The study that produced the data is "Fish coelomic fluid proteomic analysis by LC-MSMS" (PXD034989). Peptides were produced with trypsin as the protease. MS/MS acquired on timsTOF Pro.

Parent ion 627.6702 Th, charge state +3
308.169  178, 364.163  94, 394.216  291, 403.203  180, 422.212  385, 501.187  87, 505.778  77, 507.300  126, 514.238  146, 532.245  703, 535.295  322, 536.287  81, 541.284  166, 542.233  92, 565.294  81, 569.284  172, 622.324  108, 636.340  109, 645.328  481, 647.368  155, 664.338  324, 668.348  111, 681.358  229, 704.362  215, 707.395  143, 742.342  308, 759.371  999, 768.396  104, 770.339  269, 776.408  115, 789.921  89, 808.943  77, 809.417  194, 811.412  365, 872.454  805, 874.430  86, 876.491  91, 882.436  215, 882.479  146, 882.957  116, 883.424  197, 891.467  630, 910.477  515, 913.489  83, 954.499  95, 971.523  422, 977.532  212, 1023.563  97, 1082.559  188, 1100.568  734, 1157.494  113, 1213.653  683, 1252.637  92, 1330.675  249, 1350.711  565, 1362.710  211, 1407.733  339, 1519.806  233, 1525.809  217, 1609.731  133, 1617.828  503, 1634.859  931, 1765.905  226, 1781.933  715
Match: VFGGLGHLEVLNLENNR
Certainty: 99%
Mods: none; Formula: C83H133N25O25; Share of listed intensity explained: 63%; Bonds covered: 12 of 16; Observed mass: 1879.989 Da; Stretches of unproven order: G3-L5, N15-R17
Interpreted peaks:
759.371	y_6
1634.859	y_15
872.454	y_7
1100.568	y_9
1781.933	y_16
532.245	y_4
1213.653	y_10
891.467	y_16++
1350.711	y_11
910.477	b_9
1617.828	y_15-NH3
645.328	y_5
971.523	y_8
1407.733	y_12
742.342	y_6-NH3
704.362	y_12++
809.417	y_15-NH3++
1082.559	y_9-H2O
403.203	y_3
308.169	internal LGH
882.479	a_9
514.238	y_4-H2O
882.957	y_16-NH3++
668.348	b_7
954.499	y_8-NH3